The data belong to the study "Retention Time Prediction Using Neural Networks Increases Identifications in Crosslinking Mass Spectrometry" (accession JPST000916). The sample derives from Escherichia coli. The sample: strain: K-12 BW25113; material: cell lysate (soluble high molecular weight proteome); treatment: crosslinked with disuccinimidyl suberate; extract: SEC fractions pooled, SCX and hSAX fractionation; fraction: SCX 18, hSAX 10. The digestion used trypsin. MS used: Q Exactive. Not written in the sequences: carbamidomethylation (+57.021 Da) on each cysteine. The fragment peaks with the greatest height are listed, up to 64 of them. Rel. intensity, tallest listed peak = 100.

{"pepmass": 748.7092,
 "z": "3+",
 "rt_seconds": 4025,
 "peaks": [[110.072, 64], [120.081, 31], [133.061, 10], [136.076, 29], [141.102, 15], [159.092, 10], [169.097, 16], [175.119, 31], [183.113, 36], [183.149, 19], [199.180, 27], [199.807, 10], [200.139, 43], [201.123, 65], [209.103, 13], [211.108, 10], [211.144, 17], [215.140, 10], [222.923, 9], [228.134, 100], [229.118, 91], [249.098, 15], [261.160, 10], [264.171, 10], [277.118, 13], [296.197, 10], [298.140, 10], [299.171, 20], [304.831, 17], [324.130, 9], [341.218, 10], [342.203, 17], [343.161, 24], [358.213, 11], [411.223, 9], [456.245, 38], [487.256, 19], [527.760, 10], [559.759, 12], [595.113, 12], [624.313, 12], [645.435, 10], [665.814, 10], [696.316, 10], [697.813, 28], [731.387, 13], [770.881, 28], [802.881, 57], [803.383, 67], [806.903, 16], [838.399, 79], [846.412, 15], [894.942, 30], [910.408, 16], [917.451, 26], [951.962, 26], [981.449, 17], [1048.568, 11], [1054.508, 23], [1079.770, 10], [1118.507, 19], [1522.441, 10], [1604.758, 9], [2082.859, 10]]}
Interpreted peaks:
* 175.119 = y1 +R
* 696.316 = y5
* 910.408 = y7 +DV
* 981.449 = y8 +A
* 1118.507 = y9 +H
* 559.759 = y9++
* 697.813 = y11++ +FE
* 1604.758 = y13 +PL
* 802.881 = y13++
* 838.399 = y14++ +A
* 894.942 = y15++ +I
* 951.962 = y16++ +N
* 229.118 = b2 +ID
* 342.203 = b3 +I
* 456.245 = b4 +N
* 731.387 = y6-CH4SO
* 846.412 = y7-CH4SO
* 917.451 = y8-CH4SO
* 1054.508 = y9-CH4SO
* 527.760 = y9-CH4SO++
* 665.814 = y11-CH4SO++
* 770.881 = y13-CH4SO++
* 211.108 = b2-H2O
* 201.123 = a2
* 141.102 = internal AP-CO
* 169.097 = internal AP
* 183.149 = internal PL-CO
* 200.139 = internal IN-CO
* 209.103 = internal HA
* 211.144 = internal PL
* 228.134 = internal IN
* 261.160 = internal LF
* 277.118 = internal FE
* 299.171 = internal NIA
* 324.130 = internal HAD
* 341.218 = internal INI
* 343.161 = internal DIN
* 358.213 = internal PLF
* 487.256 = internal PLFE
* 624.313 = internal PLFEH
* 110.072 = immonium H
* 120.081 = immonium F
* 803.383 = y13++ 13C
Interpretation: IDINIAPLFEHADVLM(ox)CTR
Conf.: high, 99%
PTMs: oxidation on M16
Molecular formula: C98H158N26O30S2
Error: -0.9 ppm
Intensity explained: 80%
Backbone bonds with an ion: 11 of 18
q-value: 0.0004
Taxon: Escherichia coli
Order not fixed by the main ion series: I1-D2, P7-L8, F9-E10, D13-V14, L15-T18